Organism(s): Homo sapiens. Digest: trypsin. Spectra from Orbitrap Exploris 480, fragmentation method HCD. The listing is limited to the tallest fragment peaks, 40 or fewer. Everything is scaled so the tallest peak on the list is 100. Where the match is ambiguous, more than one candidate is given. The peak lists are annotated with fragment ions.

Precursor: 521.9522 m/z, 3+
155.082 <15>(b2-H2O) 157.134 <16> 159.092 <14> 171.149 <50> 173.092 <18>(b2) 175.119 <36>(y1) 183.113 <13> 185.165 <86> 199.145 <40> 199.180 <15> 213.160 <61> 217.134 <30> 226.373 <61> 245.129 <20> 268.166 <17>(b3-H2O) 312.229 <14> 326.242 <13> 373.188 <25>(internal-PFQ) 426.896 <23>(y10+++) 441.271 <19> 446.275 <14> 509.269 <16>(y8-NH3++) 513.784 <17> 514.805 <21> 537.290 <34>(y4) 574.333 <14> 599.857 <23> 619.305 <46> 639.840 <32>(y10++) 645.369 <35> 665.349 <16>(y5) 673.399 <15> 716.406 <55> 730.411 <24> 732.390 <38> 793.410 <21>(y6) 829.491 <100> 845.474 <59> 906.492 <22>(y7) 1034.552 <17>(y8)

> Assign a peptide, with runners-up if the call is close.
ATIPFQLQQPHQR
Estimated probability: 0.99